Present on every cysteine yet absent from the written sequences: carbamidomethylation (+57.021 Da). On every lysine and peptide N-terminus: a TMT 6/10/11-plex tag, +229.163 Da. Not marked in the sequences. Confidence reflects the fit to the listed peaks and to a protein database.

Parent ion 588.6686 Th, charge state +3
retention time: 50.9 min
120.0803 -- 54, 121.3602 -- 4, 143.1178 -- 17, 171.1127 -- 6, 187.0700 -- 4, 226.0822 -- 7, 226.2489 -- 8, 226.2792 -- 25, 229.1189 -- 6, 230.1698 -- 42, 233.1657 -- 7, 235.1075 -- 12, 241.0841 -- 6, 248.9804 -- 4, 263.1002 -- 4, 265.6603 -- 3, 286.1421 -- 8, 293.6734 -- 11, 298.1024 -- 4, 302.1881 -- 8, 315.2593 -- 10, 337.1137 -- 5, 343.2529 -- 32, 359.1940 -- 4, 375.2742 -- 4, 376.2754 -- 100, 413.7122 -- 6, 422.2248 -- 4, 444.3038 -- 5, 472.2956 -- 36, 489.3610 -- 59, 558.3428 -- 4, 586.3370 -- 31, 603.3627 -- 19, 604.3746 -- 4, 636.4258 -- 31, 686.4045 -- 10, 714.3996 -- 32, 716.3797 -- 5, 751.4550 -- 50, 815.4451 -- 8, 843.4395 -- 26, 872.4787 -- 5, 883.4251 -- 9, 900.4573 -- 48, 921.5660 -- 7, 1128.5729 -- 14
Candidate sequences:
1) LENQEGIDFIK [near certain, 99%]
Modified residues: only the fixed ones
Molecular formula: C74[13C]8H132N16[15N]2O24
Precursor mass error: -1.8 ppm
Backbone bonds with an ion: 10 of 10
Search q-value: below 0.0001
Protein: Spindle and kinetochore-associated protein 3 (SKA3, Q8IX90)
Organism: Homo sapiens
Neutral mass: 1762.984 Da
Order not fixed by the main ion series: none
What each peak is: 120.08 imm. F; 143.12 int GI-CO; 171.11 int GI; 187.07 int EG; 229.12 int ID; 230.17 tag ion; 235.11 int DF-CO; 263.10 int DF; 315.26 a1; 343.25 b1; 376.28 y1; 444.30 a2; 472.30 b2; 489.36 y2; 558.34 a3; 586.34 b3; 636.43 y3; 686.40 a4; 714.40 b4; 751.46 y4; 815.45 a5; 843.44 b5; 883.43 b6-NH3; 900.46 b6; 921.57 y6; 1128.57 b8

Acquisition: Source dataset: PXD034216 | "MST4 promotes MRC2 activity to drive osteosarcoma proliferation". organism=Homo sapiens. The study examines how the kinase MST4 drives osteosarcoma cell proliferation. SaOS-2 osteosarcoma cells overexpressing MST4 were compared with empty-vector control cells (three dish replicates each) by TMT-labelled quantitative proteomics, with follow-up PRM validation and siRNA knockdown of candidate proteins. Sample details: strain: SaOS-2; material: osteosarcoma cells; tmt mix: MST4 overexpression and empty vector control, three replicates each. enzyme=trypsin. Data were collected with HCD fragmentation on Orbitrap Fusion.